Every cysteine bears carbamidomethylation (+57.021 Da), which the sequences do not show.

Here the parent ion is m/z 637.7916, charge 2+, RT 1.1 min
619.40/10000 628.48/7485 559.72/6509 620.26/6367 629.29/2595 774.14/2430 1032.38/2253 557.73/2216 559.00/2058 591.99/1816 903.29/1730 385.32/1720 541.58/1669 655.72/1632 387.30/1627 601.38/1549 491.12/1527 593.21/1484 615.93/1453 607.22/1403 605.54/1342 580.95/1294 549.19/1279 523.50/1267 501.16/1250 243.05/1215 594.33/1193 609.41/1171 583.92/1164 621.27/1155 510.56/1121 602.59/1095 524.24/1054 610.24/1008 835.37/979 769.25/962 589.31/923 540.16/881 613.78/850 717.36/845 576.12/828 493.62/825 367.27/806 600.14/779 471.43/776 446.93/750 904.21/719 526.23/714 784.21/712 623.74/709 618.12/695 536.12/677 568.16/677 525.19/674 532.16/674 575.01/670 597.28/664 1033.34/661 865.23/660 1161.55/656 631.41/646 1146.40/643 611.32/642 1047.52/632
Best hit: LEEEGPESEQK
Match probability: 0.99
Modifications: none
Formula: C52H83N13O24
Cleavages seen: 7 of 10
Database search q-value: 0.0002
Fragment assignments: b2 (243.05), y4 (491.12), b4 (501.16), b5-H2O (540.16), y5 (620.26), y5 iso1 (621.27), precursor-H2O++ (628.48), y6 (717.36), y7 (774.14), b7 (784.21), y8 (903.29), y8 iso1 (904.21), y9 (1032.38), y9 iso1 (1033.34), y10 (1161.55)

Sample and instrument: Recorded for this sample: run type: standard; material: synthetic tryptic peptide pool. Mass spectrometer: Orbitrap Fusion ETD. Fragmentation method: CID. Fragments were measured at unit resolution, so match them within 0.5 m/z. Source: synthetic peptides.